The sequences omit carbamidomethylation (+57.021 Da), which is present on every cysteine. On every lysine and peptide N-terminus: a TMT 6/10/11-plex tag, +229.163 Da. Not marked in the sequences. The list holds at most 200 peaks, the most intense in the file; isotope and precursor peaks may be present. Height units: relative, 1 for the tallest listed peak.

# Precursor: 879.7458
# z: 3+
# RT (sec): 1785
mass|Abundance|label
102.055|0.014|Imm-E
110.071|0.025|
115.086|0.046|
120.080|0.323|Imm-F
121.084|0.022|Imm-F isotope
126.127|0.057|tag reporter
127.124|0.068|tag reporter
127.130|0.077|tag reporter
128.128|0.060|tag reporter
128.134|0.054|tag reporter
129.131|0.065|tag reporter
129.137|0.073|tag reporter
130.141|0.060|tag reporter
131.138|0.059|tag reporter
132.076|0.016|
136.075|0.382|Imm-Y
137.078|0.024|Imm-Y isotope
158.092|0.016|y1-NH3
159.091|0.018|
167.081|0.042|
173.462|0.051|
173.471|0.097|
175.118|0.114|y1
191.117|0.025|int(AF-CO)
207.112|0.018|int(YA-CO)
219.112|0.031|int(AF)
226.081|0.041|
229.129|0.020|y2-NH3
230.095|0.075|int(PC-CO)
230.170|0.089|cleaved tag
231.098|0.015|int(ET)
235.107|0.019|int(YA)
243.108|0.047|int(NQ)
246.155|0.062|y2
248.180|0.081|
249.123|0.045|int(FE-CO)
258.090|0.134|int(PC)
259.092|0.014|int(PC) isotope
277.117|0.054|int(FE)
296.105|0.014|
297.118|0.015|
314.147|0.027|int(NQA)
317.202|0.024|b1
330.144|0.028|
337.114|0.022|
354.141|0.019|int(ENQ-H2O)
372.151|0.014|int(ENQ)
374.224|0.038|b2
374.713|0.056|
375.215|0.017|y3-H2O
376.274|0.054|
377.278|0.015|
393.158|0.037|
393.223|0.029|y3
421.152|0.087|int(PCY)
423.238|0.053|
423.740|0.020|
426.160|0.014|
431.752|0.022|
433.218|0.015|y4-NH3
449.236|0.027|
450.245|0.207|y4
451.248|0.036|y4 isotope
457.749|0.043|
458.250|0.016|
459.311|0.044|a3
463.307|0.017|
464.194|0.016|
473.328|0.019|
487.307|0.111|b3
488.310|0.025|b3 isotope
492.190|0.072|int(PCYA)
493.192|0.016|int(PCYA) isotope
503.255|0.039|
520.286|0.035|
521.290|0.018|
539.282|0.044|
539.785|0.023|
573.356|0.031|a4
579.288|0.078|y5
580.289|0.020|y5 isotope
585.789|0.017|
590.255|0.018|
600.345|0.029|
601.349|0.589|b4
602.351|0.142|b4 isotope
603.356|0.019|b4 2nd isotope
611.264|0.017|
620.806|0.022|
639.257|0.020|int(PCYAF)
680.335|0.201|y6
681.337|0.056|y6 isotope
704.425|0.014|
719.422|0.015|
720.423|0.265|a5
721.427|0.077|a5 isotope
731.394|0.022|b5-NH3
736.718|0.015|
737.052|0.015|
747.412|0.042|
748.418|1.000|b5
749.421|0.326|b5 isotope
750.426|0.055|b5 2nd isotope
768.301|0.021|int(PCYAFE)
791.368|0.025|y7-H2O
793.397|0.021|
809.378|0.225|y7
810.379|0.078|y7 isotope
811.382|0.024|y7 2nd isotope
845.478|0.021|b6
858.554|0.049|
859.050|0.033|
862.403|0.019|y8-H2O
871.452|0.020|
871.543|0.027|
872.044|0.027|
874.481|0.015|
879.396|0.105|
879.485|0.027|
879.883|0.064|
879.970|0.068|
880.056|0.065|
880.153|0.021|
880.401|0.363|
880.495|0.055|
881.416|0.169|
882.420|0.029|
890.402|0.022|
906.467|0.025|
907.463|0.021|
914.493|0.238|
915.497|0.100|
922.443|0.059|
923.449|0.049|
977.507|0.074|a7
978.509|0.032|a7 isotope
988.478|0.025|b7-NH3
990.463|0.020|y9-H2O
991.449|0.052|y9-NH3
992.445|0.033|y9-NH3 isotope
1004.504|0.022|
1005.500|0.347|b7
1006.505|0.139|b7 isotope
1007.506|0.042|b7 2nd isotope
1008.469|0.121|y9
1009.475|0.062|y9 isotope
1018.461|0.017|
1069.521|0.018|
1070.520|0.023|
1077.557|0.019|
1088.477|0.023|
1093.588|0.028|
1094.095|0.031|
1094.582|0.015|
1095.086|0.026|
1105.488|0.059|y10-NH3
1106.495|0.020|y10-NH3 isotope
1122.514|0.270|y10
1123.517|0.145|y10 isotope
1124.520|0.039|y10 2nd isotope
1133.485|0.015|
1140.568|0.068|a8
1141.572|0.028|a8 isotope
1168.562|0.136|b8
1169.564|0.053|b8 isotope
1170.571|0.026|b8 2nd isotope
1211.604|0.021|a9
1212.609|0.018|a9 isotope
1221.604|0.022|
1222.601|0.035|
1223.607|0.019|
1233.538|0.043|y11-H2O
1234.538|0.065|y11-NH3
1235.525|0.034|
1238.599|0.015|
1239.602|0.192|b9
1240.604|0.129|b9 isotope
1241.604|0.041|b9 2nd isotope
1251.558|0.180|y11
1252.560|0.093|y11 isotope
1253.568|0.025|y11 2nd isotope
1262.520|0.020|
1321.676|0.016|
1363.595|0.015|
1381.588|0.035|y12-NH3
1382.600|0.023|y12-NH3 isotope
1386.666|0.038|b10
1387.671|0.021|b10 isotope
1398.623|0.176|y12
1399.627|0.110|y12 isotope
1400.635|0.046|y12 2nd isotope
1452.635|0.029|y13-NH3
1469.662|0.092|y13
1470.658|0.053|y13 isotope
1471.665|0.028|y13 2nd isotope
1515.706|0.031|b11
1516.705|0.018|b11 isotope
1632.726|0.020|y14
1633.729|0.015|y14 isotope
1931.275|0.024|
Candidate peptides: {"SGINFPCYAFENQAETEGFAR": 0.99}
Mods: only the fixed ones
Chemical formula: C114[13C]4H170N29[15N]O37S
Theoretical neutral mass: 2636.2168 Da
Intensity explained: 74%
Cleavages seen: 19 of 20
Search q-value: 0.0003
Measured neutral mass: 2636.216 Da

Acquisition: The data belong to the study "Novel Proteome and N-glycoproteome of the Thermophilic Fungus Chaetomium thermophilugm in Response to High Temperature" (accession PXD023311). Sample origin: Thermochaetoides thermophila. The sample was digested using trypsin. Tandem mass spectra were obtained on Q Exactive Plus by means of HCD fragmentation.